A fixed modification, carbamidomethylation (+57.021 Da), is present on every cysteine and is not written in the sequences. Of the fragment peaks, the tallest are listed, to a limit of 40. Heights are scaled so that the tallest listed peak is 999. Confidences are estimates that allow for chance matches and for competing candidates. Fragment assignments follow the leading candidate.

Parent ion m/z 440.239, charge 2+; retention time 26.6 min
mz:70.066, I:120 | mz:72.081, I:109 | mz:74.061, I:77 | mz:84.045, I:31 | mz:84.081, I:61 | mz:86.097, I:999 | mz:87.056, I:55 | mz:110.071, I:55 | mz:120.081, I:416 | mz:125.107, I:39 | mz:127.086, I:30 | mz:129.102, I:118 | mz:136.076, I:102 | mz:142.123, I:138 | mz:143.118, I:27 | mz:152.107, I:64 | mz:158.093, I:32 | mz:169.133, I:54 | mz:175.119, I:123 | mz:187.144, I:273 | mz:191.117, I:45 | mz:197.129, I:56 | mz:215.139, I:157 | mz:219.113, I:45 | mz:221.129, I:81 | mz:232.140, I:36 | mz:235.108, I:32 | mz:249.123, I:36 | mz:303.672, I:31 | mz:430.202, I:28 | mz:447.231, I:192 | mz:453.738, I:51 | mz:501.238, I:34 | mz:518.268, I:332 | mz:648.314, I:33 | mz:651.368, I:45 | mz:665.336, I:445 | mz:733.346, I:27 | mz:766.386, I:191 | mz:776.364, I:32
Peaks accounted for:
175.119  y1
232.140  y2
447.231  y4
518.268  y5
665.336  y6
766.386  y7
215.139  b2
158.093  y1-NH3
430.202  y4-NH3
501.238  y5-NH3
648.314  y6-NH3
197.129  b2-H2O
187.144  a2
191.117  internal FA-CO
219.113  internal FA
221.129  internal TF-CO
249.123  internal TF
74.061  immonium T
86.097  immonium L/I
87.056  immonium N
120.081  immonium F
Potential peptides:
#1 LTFANTGR (confidence 99%)
Monoisotopic mass: 878.4610 Da; Measured neutral mass: 878.463 Da; Order taken from the database: N5-T6

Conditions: Taxon: Burkholderia sp. H5.7(2011). Experimental condition: strain: SRS-46; genome: SAMN08567954; material: cells; treatment: uranyl nitrate; dose: 1000 µM uranium; time: 1 day; medium: 4 M medium with 0.04% yeast extract. enzyme=trypsin. The data come from Q Exactive.